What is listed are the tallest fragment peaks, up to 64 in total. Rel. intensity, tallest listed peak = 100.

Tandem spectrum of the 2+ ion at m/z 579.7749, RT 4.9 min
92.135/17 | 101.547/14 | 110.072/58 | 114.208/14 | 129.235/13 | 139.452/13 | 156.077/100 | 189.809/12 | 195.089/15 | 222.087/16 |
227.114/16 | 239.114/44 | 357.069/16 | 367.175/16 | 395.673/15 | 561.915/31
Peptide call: THQHQGTAAAH (90%)
Modified residues: none
Formula: C47H71N19O16
Theoretical neutral mass: 1157.5326 Da
Measured neutral mass: 1157.535 Da
Order not shown by the fragments: T1-H2, H4-A9
Fragment ions:
92.135/17 "?" | 101.547/14 "?" | 110.072/58 "imm H" | 114.208/14 "?" | 129.235/13 "?" | 139.452/13 "?" | 156.077/100 "y(1)" | 189.809/12 "?" | 195.089/15 "?" | 222.087/16 "?" |
227.114/16 "y(2)" | 239.114/44 "b(2)" | 357.069/16 "?" | 367.175/16 "b(3)" | 395.673/15 "?" | 561.915/31 "?"

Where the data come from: Digestion enzyme: trypsin. Method used for fragmentation: HCD.